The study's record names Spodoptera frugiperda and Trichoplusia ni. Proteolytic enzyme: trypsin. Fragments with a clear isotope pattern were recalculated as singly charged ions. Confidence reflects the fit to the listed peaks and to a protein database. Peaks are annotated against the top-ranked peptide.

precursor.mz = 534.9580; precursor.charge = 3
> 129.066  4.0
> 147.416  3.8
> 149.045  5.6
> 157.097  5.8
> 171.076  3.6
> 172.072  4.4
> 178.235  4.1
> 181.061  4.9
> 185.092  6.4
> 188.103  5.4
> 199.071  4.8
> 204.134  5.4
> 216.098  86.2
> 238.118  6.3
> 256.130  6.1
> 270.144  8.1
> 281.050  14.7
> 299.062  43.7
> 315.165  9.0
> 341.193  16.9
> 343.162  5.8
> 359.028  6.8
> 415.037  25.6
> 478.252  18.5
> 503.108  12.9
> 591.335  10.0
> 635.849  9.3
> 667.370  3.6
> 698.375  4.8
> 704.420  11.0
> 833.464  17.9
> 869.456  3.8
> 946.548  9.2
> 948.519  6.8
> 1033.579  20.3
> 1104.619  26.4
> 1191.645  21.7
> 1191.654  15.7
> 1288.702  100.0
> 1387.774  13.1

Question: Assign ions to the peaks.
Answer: 157.097 is PS-CO internal, 185.092 is PS internal, 188.103 is a2, 199.071 is b2-NH3, 204.134 is y2, 216.098 is b2, 238.118 is PSA-H2O internal, 256.130 is PSA internal, 315.165 is b3, 341.193 is y3, 343.162 is PSAS internal, 478.252 is y4, 591.335 is y5, 635.849 is y12-H2O++, 704.420 is y6, 833.464 is y7, 946.548 is y8, 1033.579 is y9, 1104.619 is y10, 1191.645 is y11, 1288.702 is y12, 1387.774 is y13

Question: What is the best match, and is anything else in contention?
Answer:
1. TNVPSASLELIHHGK (prob. 99%)

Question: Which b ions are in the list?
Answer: b2 and b3.

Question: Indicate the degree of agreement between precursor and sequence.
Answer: Taking 534.9581 as the calculated m/z, the error equals -0.2 ppm.

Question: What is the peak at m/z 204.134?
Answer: m/z 204.134 is assigned as y2, that is, the last 2 residues (GK), charge 1+.